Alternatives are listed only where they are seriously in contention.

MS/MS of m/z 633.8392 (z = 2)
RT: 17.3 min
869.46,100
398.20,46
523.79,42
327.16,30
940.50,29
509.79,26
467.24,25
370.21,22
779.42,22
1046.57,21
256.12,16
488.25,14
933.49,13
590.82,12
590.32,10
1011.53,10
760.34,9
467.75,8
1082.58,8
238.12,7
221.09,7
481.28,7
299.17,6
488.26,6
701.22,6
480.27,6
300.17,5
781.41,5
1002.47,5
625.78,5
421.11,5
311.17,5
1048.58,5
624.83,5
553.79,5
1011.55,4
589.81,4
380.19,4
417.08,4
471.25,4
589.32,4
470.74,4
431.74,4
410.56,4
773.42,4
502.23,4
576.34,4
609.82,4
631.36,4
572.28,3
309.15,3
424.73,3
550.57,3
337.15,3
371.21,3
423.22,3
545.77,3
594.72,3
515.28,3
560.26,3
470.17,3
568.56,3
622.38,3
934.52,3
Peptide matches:
1) SPAAAPRQPGLMA - confident, 99%
Mods: none
Formula: C54H91N17O16S
Backbone bonds with an ion: 9 of 12
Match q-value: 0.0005
Interpreted peaks:
y2	221.09
b3-H2O	238.12
b3	256.12
a4	299.17
b4-H2O	309.15
internal-PAAA	311.17
b4	327.16
a5	370.21
b5-H2O	380.19
b5	398.20
b10^2	467.24
y5	488.25
b11-NH3^2	515.28
b11^2	523.79
b12^2	589.32
y12^2	590.32
y12^2+i	590.82
p-H2O^2	624.83
b8	779.42
y8	869.46
b10	933.49
y9	940.50
y10	1011.55
b11	1046.57
y11	1082.58

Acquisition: In terms of species, the sample is from Mus musculus. Sample details: material: kidney; extract: endogenous peptide extract. Prep note: protease digestion skipped. Instrument = timsTOF HT.